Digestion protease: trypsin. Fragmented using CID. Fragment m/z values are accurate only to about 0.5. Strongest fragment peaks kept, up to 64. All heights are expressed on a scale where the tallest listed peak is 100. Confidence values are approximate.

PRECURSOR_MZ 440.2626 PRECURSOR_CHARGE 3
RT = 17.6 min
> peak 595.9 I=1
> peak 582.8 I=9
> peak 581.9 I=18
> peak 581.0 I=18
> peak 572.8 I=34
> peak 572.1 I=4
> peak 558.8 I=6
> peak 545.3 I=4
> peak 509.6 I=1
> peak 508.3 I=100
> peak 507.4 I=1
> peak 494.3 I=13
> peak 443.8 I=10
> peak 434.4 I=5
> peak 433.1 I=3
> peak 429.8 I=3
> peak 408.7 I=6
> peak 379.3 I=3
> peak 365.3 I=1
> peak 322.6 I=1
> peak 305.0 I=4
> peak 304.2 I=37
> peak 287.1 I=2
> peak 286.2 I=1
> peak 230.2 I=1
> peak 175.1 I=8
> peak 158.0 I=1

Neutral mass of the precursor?
Subtract 1.00728 from the m/z and multiply the result by 3: 1317.766 Da.

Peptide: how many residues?
The peptide is 7 residues long.

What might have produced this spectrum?
[+229.1629]-GK[+229.1629]LEEER
ID confidence: confident, 99%

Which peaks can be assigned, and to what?
b5 2+: 508.3
y2: 304.2
b6 2+: 572.8
b4 2+: 443.8
y1: 175.1
p-H2O 3+: 434.4
b3 2+: 379.3
y3: 433.1

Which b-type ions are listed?
b3, b4, b5 and b6.

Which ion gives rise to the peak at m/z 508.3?
m/z 508.3, ion b5 2+, the first 5 residues (GKLEE), charge 2+.

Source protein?
Guanine nucleotide-binding protein subunit beta-5 (Gnb5, P62881), residues 66 to 72 (shared; other genes: 1).

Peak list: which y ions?
y1, y2 and y3.